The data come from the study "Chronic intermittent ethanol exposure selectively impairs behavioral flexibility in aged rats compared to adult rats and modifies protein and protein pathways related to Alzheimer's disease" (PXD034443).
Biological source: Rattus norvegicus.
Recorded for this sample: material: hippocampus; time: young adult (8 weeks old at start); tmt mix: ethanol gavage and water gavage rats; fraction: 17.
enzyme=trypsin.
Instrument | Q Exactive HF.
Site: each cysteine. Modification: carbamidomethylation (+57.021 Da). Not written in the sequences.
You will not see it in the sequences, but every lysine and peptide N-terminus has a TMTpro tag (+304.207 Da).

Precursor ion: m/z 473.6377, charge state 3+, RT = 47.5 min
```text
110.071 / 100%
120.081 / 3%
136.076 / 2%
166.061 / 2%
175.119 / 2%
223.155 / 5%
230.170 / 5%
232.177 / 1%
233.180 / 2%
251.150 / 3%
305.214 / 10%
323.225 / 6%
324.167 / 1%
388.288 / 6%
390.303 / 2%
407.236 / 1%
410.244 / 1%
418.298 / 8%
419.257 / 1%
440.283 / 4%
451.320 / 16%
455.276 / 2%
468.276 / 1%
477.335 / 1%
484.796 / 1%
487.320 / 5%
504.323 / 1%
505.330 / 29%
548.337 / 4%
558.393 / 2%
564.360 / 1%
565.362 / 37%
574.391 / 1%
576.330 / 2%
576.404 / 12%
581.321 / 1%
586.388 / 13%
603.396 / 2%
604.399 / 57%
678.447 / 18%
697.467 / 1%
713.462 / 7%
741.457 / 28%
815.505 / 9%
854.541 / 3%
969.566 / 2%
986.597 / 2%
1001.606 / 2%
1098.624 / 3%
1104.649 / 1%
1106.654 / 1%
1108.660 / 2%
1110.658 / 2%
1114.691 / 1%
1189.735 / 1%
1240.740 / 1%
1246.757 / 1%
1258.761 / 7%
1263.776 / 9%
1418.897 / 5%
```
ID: LSVHINK (prob. 0.99)
Elemental formula: C52[13C]14H113N13[15N]4O16
Theoretical neutral mass: 1417.8902 Da
Explained intensity: 82%
Bonds covered: 6 of 6
Protein: Metabotropic glutamate receptor 5 (Grm5, P31424)
Residues: 932-938
Measured neutral mass: 1417.891 Da
Peaks accounted for: 110.071 immonium H | 604.399 b3 | 565.362 y2 | 505.330 b2 | 741.457 b4 | 678.447 y3 | 451.320 y1 | 586.388 b3-H2O | 576.404 a3 | 305.214 whole tag | 815.505 y4 | 418.298 b1 | 713.462 a4 | 487.320 b2-H2O | 1418.897 precursor | 223.155 internal HI-CO | 548.337 y2-NH3 | 251.150 internal HI | 854.541 b5 | 1001.606 y6 | 390.303 a1 | 477.335 a2 | 324.167 internal SVH | 484.796 b6++